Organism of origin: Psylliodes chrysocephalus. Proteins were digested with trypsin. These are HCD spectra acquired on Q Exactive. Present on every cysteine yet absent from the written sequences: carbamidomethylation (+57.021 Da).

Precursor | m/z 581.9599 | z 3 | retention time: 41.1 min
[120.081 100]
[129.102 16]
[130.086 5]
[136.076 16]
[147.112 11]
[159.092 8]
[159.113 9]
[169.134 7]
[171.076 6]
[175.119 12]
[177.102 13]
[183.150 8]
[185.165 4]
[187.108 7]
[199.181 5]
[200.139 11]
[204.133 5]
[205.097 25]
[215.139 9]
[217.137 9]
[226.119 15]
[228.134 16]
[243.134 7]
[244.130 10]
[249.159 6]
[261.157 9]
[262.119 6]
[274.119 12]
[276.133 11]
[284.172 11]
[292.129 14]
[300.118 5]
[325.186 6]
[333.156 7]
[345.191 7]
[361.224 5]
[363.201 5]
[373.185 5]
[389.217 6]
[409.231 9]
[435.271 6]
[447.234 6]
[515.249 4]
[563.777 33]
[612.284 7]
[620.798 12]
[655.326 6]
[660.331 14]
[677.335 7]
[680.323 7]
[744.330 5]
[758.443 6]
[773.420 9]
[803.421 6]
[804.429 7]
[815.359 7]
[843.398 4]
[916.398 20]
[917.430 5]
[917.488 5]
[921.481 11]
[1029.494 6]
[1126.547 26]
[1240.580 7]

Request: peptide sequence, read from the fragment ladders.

The precursor sits at m/z 581.9599 with charge 3+, so the neutral mass is 1742.858 Da.

Reading the y ions from the C-terminus, with water plus a proton (19.018) as the start:
y1 147.112: +128.094 = K
y2 261.157: +114.045 = N
y3 447.234: +186.077 = W
y5 655.326: +208.092 = possibly A + H (order not shown)
y6 815.359: +160.033 = C(+57.02)
y7 916.398: +101.039 = T
y8 1029.494: +113.096 = L/I
y9 1126.547: +97.053 = P
y10 1240.580: +114.033 = N
From: last y ion; to: whole peptide (MH+); difference: 503.29 = a gap (residues unknown)

In the b series, reading runs from the N-terminus and begins at a proton (1.007):
b2 205.097: +204.090 = possibly F + G (order not shown)
b3 292.129: +87.032 = S

Joining the ladders at b 292.129 and y 1240.580: 212.16 = possibly L/I + V (order not shown)

The steps fix [204.090 Da]S[212.16 Da]NPLTC[208.092 Da]WNK, where a mass stands for residues that they leave open. Leu and Ile weigh the same, so both are written L.

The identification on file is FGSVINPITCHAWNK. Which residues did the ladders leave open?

FG weighs 204.090, for the gap of 204.090.
VI weighs 212.152, for the gap of 212.16.
HA weighs 208.096, for the gap of 208.092.
Total: 1742.856 Da calculated, 1742.858 Da from the precursor.

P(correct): 99%
Marked peaks: 120.08 F immonium, 563.78 y9(2+), 1126.55 y9, 205.10 b2, 916.40 y7, 228.13 int. IN, 129.10 y1-H2O, 292.13 b3, 177.10 a2, 274.12 b3-H2O, 620.80 y10(2+), 200.14 int. IN-CO, 147.11 y1, 244.13 y2-NH3, 261.16 y2, 159.11 int. SV-CO, 215.14 int. IT, 159.09 W immonium, 187.11 int. SV, 1240.58 y10, 815.36 y6, 677.34 y11(2+), 612.28 y10-NH3(2+), 325.19 int. INP, 447.23 y3, 655.33 y5, 1029.49 y8, 130.09 y1-NH3, 373.19 b4-H2O, 515.25 y8(2+)